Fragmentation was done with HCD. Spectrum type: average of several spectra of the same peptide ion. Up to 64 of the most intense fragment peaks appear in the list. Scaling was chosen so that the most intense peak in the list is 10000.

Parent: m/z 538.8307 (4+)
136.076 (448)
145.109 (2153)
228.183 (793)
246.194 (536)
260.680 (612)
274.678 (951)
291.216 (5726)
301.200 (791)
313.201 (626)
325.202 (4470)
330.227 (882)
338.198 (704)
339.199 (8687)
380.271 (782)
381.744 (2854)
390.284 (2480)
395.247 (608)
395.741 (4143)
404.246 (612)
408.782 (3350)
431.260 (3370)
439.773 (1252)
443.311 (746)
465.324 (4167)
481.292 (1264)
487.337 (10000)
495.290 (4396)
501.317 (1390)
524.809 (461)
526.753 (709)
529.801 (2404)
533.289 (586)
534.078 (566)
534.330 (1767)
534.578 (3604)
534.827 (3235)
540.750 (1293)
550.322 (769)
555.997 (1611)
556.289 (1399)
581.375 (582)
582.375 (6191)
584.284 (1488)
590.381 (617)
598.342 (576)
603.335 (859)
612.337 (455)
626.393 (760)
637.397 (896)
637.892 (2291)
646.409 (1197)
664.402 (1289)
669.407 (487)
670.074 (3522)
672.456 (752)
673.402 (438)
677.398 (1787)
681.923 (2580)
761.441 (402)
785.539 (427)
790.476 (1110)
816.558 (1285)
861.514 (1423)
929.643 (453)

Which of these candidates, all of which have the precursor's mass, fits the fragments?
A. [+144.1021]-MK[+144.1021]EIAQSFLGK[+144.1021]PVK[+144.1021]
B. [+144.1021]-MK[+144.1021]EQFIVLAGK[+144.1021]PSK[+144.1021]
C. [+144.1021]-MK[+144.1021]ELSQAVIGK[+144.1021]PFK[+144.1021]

A - [+144.1021]-MK[+144.1021]EIAQSFLGK[+144.1021]PVK[+144.1021]. Matched b and y ion counts: 22 for A, 7 for B and 9 for C.

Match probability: 99%
Matched peaks: y3+ 487.337, b3++ 339.199, y8++ 582.375, y1+ 291.216, b6++ 495.290, y6++ 465.324, b4++ 395.741, p-NH3++++ 534.578, b5++ 431.260, y5++ 408.782, p-NH3++++ iso1 534.827, y10++ 681.923, y2+ 390.284, b7-H2O++ 529.801, y9-NH3++ 637.892, tag ion 145.109, b3+ 677.398, p-H2O++++ 534.330, b11+++ 555.997, b5+ 861.514, y5+ 816.558, y9++ 646.409, b4+ 790.476, b2++ 274.678, y9-H2O++ 637.397, int GK[+144.1021] 330.227, b8-H2O++ 603.335, y4++ 380.271, y13+++ 626.393, int LGK[+144.1021] 443.311, int FLGK[+144.1021] 590.381, b8++ 612.337, y6+ 929.643